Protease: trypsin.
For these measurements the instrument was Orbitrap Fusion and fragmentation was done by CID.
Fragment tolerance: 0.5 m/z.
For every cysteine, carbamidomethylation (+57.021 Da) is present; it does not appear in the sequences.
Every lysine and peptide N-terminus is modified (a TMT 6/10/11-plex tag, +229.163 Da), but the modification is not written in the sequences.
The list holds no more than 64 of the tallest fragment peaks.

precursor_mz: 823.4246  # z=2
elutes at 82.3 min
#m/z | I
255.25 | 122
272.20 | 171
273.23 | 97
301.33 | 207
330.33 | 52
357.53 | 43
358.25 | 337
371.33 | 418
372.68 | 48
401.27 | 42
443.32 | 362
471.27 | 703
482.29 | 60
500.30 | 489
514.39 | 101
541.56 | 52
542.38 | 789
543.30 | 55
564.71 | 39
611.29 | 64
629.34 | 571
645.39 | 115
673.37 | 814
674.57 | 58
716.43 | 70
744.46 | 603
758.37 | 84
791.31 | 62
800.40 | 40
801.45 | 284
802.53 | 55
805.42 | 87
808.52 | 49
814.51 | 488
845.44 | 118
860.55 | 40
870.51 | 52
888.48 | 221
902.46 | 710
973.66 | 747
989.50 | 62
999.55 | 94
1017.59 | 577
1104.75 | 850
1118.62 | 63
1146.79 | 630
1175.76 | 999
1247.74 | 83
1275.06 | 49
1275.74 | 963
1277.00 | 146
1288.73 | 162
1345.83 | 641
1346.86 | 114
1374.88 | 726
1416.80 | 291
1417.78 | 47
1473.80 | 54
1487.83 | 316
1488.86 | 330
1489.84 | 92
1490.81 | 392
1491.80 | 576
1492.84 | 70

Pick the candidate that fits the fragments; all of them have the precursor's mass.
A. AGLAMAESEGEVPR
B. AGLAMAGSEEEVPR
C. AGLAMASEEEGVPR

Candidate B: AGLAMAGSEEEVPR. Matched b and y ions: 18 for A, 24 for B and 16 for C.

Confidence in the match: 99%
Fragment assignments: y11 1175.76, b11 1275.74, y10 1104.75, b5 673.37, b4 542.38, y9 973.66, b12 1374.88, y8 902.46, b3 471.27, y13 1345.83, b10 1146.79, b6 744.46, b9 1017.59, y5 629.34, y4 500.30, prec-H2O^2 814.51, y3 371.33, a3 443.32, b2 358.25, b7 801.45, b8 888.48, b1 301.33, y2 272.20, y12 1288.73, y2-NH3 255.25, y7 845.44, y13 isotope 1346.86, a4 514.39, b9-H2O 999.55, y6 758.37, a11 1247.74, a6 716.43, y5-H2O 611.29, a10 1118.62, a9 989.50, y4-H2O 482.29, b5 isotope 674.57, b7 isotope 802.53, b4 isotope 543.30, a2 330.33, b8-H2O 870.51, a8 860.55